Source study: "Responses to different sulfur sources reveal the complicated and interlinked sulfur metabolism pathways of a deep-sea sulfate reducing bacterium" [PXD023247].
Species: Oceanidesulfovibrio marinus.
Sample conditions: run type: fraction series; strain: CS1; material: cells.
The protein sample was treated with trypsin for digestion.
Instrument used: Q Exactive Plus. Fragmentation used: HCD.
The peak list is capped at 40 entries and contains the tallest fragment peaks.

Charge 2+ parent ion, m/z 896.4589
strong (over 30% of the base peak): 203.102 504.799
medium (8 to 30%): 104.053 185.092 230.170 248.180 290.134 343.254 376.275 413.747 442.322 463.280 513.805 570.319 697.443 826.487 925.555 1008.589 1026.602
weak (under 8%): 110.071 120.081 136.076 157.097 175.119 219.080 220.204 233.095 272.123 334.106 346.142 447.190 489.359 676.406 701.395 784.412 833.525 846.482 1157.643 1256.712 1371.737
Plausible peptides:
- (tmt)-LVPSAEVTMVDMSPS (secure)
Formula: C74[13C]4H131N16[15N]O26S2
Theoretical neutral mass: 1790.8997 Da
Precursor error: +2.0 ppm
Cleavages seen: 11 of 14
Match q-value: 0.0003
Measured neutral mass: 1790.903 Da
Cleavage: one end was not made by the enzyme
Order not fixed by the main ion series: P3-A5, P14-S15
Peak annotations: 104.05 Imm-M; 185.09 y2-H2O; 203.10 y2; 219.08 MS internal; 230.17 whole tag; 233.10 TM internal; 272.12 y3-H2O; 290.13 y3; 334.11 DMS internal; 343.25 b1; 346.14 MVD internal; 442.32 b2; 447.19 TMVD internal; 697.44 b5; 826.49 b6; 925.56 b7; 1008.59 b8-H2O; 1026.60 b8; 1157.64 b9; 1256.71 b10; 1371.74 b11